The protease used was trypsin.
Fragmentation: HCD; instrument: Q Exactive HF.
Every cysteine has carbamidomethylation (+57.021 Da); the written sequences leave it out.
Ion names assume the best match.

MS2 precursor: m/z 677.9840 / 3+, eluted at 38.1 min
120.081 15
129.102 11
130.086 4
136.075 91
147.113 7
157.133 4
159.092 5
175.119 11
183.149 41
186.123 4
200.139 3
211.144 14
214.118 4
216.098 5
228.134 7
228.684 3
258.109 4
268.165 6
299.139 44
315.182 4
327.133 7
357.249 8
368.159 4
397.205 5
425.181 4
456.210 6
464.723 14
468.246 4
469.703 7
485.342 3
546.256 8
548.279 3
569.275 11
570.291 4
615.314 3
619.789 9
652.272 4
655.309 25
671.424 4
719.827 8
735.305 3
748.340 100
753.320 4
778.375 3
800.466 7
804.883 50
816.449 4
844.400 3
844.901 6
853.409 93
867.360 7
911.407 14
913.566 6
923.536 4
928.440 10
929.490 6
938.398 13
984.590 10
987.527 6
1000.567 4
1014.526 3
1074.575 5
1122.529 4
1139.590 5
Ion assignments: y1 +R 175.119, y8 928.440, y8(2+) 464.723, y9(2+) +Y 546.256, y10(2+) +F 619.789, y11(2+) +A 655.309, y12(2+) +E 719.827, y13(2+) +G 748.340, y14(2+) +L 804.883, y15(2+) +P 853.409, y15(3+) 569.275, b2 +YY 327.133, y8-NH3 911.407, y8-NH3(2+) 456.210, y15-H2O(2+) 844.400, y15-NH3(2+) 844.901, a2 299.139, internal-PL-CO 183.149, internal-PL 211.144, internal-GEA 258.109, internal-PLG 268.165, internal-PLGE 397.205, internal-PLGEA 468.246, internal-PLGEAF 615.314, Imm-F 120.081, Imm-Y 136.075
Possible peptides:
  YYPLGEAFYPGPECGRR (firm)
Mods: only the fixed ones; Molecular formula: C93H130N24O26S; Bonds covered: 9 of 16; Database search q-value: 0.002; Order taken from the database: P10-R16